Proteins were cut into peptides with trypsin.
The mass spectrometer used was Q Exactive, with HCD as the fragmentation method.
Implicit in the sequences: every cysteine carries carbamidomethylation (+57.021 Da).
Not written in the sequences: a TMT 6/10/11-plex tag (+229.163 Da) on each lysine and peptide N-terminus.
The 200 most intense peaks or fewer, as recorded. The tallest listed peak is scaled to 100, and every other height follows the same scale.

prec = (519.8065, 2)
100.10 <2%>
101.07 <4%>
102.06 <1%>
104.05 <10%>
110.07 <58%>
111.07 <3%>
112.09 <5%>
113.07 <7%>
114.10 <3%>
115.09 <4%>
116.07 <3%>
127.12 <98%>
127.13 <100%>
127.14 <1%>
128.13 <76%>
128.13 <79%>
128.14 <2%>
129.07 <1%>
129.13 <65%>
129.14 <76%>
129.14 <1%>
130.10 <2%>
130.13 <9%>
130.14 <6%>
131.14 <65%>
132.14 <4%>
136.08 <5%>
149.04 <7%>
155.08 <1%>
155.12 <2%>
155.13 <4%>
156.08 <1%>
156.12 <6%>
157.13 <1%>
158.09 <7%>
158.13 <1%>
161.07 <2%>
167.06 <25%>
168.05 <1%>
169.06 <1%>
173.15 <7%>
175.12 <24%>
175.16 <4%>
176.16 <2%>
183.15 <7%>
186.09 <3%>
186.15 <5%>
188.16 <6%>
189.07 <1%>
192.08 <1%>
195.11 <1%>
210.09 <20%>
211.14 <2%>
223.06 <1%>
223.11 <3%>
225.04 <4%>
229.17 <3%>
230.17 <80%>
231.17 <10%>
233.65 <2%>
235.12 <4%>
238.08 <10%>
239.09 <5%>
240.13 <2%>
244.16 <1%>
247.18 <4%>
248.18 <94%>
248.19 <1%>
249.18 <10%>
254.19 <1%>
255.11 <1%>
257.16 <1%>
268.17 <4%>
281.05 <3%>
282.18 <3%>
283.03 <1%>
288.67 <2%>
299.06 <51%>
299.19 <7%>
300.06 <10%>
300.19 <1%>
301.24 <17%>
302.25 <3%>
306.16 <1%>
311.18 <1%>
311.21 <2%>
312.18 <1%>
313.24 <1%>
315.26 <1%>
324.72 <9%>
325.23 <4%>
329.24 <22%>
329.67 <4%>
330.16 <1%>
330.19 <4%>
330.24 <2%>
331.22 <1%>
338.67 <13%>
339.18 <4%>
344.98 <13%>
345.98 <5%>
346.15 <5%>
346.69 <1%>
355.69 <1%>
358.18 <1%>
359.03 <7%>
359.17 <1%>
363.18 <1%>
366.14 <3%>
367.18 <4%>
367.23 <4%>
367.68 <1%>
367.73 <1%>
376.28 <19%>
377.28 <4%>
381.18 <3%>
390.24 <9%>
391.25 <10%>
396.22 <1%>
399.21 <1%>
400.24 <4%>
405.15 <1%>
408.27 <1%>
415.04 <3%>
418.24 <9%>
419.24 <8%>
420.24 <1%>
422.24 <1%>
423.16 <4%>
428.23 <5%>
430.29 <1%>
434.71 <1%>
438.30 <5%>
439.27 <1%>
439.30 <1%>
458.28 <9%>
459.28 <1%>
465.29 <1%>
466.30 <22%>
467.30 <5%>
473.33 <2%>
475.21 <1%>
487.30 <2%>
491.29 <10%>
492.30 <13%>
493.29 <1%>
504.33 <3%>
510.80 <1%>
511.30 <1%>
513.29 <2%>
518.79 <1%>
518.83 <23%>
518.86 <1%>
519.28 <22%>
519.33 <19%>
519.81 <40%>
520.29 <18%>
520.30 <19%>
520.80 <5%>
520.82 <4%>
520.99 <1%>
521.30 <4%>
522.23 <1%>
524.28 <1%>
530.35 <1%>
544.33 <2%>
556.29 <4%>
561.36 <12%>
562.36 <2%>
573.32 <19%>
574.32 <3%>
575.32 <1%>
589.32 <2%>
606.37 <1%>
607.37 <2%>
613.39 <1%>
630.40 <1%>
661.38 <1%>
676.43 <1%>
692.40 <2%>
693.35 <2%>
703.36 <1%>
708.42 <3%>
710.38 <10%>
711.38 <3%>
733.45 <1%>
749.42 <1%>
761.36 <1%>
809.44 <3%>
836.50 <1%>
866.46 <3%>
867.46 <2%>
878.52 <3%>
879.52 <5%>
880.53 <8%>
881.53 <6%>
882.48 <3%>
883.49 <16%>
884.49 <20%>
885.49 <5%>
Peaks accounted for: 104.05 M immonium, 110.07 H immonium, 111.07 H immonium 13C, 112.09 R-NH3 immonium, 127.12 reporter, 127.13 reporter, 127.14 reporter, 128.13 reporter, 128.13 reporter, 128.14 reporter, 129.13 reporter, 129.14 reporter, 129.14 reporter, 130.13 reporter, 130.14 reporter, 131.14 reporter, 132.14 reporter 13C, 158.09 y1-NH3, 175.12 y1, 230.17 tag ion, 231.17 tag ion 13C, 268.17 internal PIG, 301.24 a1, 302.25 a1 13C, 306.16 y2, 329.24 b1, 346.15 y3-NH3, 355.69 y6++, 363.18 y3, 367.23 b5++, 367.73 b5++ 13C, 399.21 internal PIGM, 438.30 a2, 439.30 a2 13C, 466.30 b2, 467.30 b2 13C, 510.80 parent-H2O++, 511.30 parent-NH3++, 519.81 parent++, 520.30 parent++ 13C, 520.80 parent++ 13C2, 521.30 parent++ 13C3, 556.29 y5-NH3, 573.32 y5, 574.32 y5 13C, 575.32 y5 13C2, 676.43 b4, 693.35 y6-NH3, 710.38 y6, 711.38 y6 13C, 733.45 b5
Leading candidate: VHPIGMR
Est. probability: 0.75
Next best: none of these, 0.25
Neutral mass: 1037.598 Da